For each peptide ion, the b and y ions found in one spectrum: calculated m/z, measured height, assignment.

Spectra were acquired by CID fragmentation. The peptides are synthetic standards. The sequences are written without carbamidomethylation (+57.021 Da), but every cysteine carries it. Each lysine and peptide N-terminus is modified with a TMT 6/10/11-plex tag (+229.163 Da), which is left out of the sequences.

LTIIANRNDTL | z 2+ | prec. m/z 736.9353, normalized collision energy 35
343.254 (0.09) b1
444.302 (0.09) b2
506.329 (0.06) b7^2
515.288 (0.03) y9^2
557.386 (0.13) b3
563.351 (0.04) b8^2
618.321 (0.01) y5
620.864 (1.00) b9^2
670.470 (0.14) b4
671.388 (0.58) b10^2
741.507 (0.03) b5
803.401 (0.08) y7
855.550 (0.03) b6
916.485 (0.10) y8
1011.651 (0.01) b7
1029.569 (0.05) y9
1130.616 (0.16) y10

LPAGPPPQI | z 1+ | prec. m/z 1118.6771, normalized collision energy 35
343.254 (0.04) b1
357.213 (0.03) y3
440.307 (0.01) b2
454.266 (0.23) y4
511.344 (0.11) b3
551.319 (0.36) y5
568.366 (0.19) b4
608.340 (0.16) y6
665.418 (0.07) b5
679.377 (0.01) y7
776.430 (1.00) y8
987.582 (0.18) b8

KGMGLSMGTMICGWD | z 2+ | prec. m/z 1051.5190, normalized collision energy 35
537.176 (0.11) y4
582.338 (0.11) b7^2
587.428 (0.13) b1
610.848 (0.19) b8^2
644.450 (0.06) b2
650.260 (0.06) y5
661.372 (0.49) b9^2
726.893 (1.00) b10^2
775.490 (0.11) b3
781.301 (0.05) y6
783.435 (0.70) b11^2
832.512 (0.11) b4
863.450 (0.97) b12^2
882.348 (0.03) y7
891.961 (0.63) b13^2
939.370 (0.08) y8
945.596 (0.33) b5
985.000 (0.95) b14^2
1032.628 (0.25) b6
1070.410 (0.03) y9
1157.442 (0.05) y10
1163.668 (0.29) b7
1220.690 (0.14) b8
1270.526 (0.03) y11
1321.737 (0.22) b9
1327.548 (0.03) y12
1452.778 (0.25) b10
1458.588 (0.02) y13
1515.610 (0.05) y14
1565.862 (0.35) b11
1782.914 (0.03) b13

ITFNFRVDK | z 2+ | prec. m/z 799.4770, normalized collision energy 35
343.254 (0.12) b1
376.276 (0.80) y1
444.302 (0.06) b2
491.303 (0.05) y2
504.295 (0.04) y6^2
554.329 (0.11) b7^2
577.830 (0.02) y7^2
590.371 (0.08) y3
591.370 (0.06) b3
611.843 (1.00) b8^2
628.353 (0.05) y8^2
705.413 (0.09) b4
746.472 (0.04) y4
852.482 (0.03) b5
893.541 (0.04) y5
1007.584 (0.05) y6
1008.583 (0.06) b6
1107.651 (0.03) b7
1154.652 (0.06) y7
1222.678 (0.97) b8
1255.700 (0.23) y8

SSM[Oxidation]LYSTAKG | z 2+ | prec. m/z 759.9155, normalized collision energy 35
317.202 (0.16) b1
346.711 (0.02) y5^2
404.234 (0.14) b2
433.297 (0.20) y2
484.784 (0.01) y7^2
504.334 (0.28) y3
551.270 (0.13) b3
558.302 (0.04) y8^2
601.818 (0.03) y9^2
605.382 (0.28) y4
664.354 (0.28) b4
692.414 (0.87) y5
722.400 (1.00) b9^2
827.417 (0.22) b5
855.477 (0.52) y6
914.449 (0.09) b6
968.561 (0.21) y7
1015.497 (0.08) b7
1086.534 (0.07) b8
1115.597 (0.05) y8
1202.629 (0.11) y9

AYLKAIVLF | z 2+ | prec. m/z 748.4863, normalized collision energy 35
301.207 (0.02) b1
464.271 (0.04) b2
467.810 (0.09) b4^2
491.323 (0.01) y4
503.328 (0.17) b5^2
559.871 (0.55) b6^2
562.360 (0.01) y5
577.355 (0.03) b3
609.405 (1.00) b7^2
665.947 (0.67) b8^2
919.618 (0.02) y6
934.613 (0.01) b4
1005.650 (0.03) b5
1032.702 (0.02) y7
1118.734 (0.02) b6
1195.765 (0.02) y8
1217.802 (0.01) b7

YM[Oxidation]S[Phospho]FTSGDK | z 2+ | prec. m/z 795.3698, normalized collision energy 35
376.276 (1.00) y1
393.234 (0.17) b1
491.303 (0.05) y2
540.269 (0.12) b2
548.324 (0.18) y3
635.356 (0.26) y4
707.267 (0.03) b3
736.404 (0.27) y5
883.472 (0.60) y6
955.383 (0.03) b5
1050.471 (0.07) y7
1099.437 (0.10) b7
1197.506 (0.05) y8
1214.464 (0.44) b8

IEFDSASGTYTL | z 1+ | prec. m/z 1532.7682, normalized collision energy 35
472.297 (0.10) b2
619.365 (0.10) b3
734.392 (1.00) b4
821.424 (0.26) b5
892.461 (0.36) b6
979.493 (0.31) b7
1036.515 (0.22) b8
1137.562 (0.51) b9
1190.521 (0.01) y11
1300.626 (0.54) b10
1401.674 (0.54) b11

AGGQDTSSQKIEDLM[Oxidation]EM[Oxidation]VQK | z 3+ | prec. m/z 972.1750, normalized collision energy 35
376.276 (0.12) y1
658.336 (0.18) b5
709.886 (0.12) b10^2
766.428 (0.12) b11^2
830.949 (0.24) b12^2
888.462 (1.00) b13^2
945.004 (0.76) b14^2
1018.522 (0.06) b15^2
1083.043 (0.06) b16^2
1129.095 (0.12) y15^2
1139.600 (0.12) y7
1270.125 (0.12) b19^2

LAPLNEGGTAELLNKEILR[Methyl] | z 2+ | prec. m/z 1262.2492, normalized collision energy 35
414.291 (0.26) b2
415.303 (0.08) y3
511.344 (0.02) b3
544.345 (0.02) y4
624.428 (0.07) b4
738.471 (0.13) b5
800.485 (0.02) y12^2
828.996 (0.09) y13^2
867.514 (0.27) b6
893.517 (0.03) y14^2
901.603 (0.07) y5
924.535 (0.05) b7
950.539 (0.08) y15^2
981.557 (0.08) b8
990.580 (0.05) b15^2
1007.081 (0.02) y16^2
1015.646 (0.13) y6
1055.101 (0.14) b16^2
1055.607 (1.00) y17^2
1082.604 (0.26) b9
1091.126 (0.62) y18^2
1111.643 (0.14) b17^2
1128.730 (0.13) y7
1153.641 (0.11) b10
1168.186 (0.18) b18^2
1241.814 (0.21) y8
1282.684 (0.16) b11
1370.857 (0.12) y9
1395.768 (0.10) b12
1441.894 (0.11) y10
1508.852 (0.08) b13
1542.942 (0.06) y11
1599.963 (0.09) y12
1622.895 (0.04) b14
1656.985 (0.47) y13
1786.027 (0.12) y14
1900.070 (0.10) y15
1980.153 (0.02) b15

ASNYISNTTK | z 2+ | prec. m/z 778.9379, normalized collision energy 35
301.207 (0.12) b1
376.276 (0.37) y1
388.239 (0.13) b2
477.323 (0.23) y2
502.282 (0.32) b3
578.371 (0.83) y3
585.322 (0.02) y8^2
628.838 (0.01) y9^2
665.346 (1.00) b4
692.414 (0.22) y4
865.462 (0.22) b6
892.530 (0.36) y6
979.505 (0.19) b7
1055.593 (0.22) y7
1080.552 (0.11) b8
1169.636 (0.13) y8
1181.600 (0.13) b9
1256.668 (0.26) y9

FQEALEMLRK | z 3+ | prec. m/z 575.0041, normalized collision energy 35
188.642 (0.02) y1^2
323.234 (0.02) y3^2
376.276 (0.48) y1
377.239 (0.20) b1
388.754 (1.00) y4^2
453.276 (0.04) y5^2
505.297 (0.10) b2
509.818 (0.06) y6^2
532.377 (0.08) y2
545.336 (0.72) y7^2
609.858 (0.10) y8^2
634.340 (0.34) b3
674.368 (0.46) b9^2
705.377 (0.28) b4
776.501 (0.10) y4
818.461 (0.16) b5
905.544 (0.02) y5
947.504 (0.40) b6
1078.544 (0.08) b7